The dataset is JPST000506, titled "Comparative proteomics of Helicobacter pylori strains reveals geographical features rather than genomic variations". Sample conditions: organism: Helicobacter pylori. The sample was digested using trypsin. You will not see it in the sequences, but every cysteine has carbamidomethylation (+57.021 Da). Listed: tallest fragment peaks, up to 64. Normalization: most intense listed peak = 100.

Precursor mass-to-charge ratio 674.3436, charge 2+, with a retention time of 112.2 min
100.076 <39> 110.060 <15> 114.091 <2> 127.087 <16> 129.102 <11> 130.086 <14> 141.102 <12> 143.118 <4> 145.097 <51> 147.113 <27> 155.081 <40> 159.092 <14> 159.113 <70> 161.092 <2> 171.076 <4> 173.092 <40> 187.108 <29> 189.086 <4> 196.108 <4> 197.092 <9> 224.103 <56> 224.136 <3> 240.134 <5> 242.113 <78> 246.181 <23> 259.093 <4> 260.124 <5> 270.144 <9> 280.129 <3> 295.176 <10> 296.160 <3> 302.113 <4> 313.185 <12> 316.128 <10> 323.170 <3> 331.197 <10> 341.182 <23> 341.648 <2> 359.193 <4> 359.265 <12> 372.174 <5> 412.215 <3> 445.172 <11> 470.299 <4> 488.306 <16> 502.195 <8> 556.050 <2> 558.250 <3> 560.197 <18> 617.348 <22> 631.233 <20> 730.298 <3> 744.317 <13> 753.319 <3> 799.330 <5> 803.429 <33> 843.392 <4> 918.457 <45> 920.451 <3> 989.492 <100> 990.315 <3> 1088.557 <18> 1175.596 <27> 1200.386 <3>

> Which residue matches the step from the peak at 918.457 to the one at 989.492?
They sit 71.035 apart, and that matches alanine (A) (residue mass 71.037).

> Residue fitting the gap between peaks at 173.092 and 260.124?
Subtraction gives 87.032, which matches the residue mass of serine (S) (87.032).

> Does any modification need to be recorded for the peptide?
Nope.

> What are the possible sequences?
ATSVADWEEIVK, very strong

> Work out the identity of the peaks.
147.113 y1; 246.181 y2; 359.265 y3; 488.306 y4; 617.348 y5; 803.429 y6; 918.457 y7; 989.492 y8; 1088.557 y9; 1175.596 y10; 173.092 b2; 260.124 b3; 359.193 b4; 129.102 y1-H2O; 130.086 y1-NH3; 470.299 y4-H2O; 155.081 b2-H2O; 242.113 b3-H2O; 341.182 b4-H2O; 412.215 b5-H2O; 145.097 a2; 331.197 a4; 159.113 int SV-CO; 161.092 int TS-CO; 171.076 int TS-H2O; 187.108 int SV; 189.086 int TS; 259.093 int EE; 302.113 int DW; 316.128 int WE; 372.174 int EEI; 445.172 int WEE; 502.195 int ADWE; 560.197 int DWEE; 159.092 Imm-W

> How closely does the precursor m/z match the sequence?
The m/z should be 674.3432 in theory, so the error is +0.6 ppm.

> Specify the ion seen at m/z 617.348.
m/z 617.348 = y5; the last 5 residues (EEIVK), charge 1+.

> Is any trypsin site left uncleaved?
None were missed.

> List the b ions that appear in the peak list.
b2, b3 and b4.